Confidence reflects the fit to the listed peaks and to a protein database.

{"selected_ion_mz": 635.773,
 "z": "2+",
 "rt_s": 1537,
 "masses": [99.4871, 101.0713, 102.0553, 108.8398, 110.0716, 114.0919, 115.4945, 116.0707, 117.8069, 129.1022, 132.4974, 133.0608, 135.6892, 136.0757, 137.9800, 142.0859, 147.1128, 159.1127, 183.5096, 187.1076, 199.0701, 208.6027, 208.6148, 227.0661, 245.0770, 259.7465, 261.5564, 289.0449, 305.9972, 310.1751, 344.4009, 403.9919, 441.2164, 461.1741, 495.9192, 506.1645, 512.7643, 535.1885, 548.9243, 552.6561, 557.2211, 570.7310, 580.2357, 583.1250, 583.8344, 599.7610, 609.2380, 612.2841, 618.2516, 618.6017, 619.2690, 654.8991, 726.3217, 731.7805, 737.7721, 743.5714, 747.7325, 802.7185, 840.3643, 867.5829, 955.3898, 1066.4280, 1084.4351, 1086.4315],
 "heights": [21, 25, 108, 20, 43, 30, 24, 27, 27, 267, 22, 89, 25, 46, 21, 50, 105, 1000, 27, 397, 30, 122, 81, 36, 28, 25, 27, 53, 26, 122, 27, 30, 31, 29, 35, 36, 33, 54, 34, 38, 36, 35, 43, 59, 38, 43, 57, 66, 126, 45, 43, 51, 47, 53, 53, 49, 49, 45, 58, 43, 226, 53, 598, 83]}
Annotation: {"102.0553": "imm(E)", "129.1022": "y1-18", "136.0757": "imm(Y)", "147.1128": "y1", "159.1127": "a2", "187.1076": "b2", "227.0661": "internal ED-18", "245.0770": "internal ED", "310.1751": "y2", "441.2164": "y3", "612.2841": "y5", "726.3217": "y6", "840.3643": "y7", "955.3898": "y8", "1066.4280": "y9-18", "1084.4351": "y9"}
Candidates, best first: {"SVEDNNGNMYK": "near certain"}
Chemical formula: C51H79N15O21S | Monoisotopic mass: 1269.5296 Da | Explained intensity: 61% | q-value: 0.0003 | Taxon: Homo sapiens | Stretches of unproven order: S1-V2, G7-N8

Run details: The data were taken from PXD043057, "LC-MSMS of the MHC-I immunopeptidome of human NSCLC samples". The sample originates from Homo sapiens. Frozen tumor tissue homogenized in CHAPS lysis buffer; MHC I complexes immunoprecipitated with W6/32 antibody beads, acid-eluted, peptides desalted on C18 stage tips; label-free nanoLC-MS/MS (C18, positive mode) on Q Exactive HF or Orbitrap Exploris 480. Sample conditions: material: lung tumor tissue; clinical group: non-small cell lung carcinoma; extract: MHC class I immunoprecipitation (W6/32), eluted peptides. No protease step here; the peptides were measured undigested.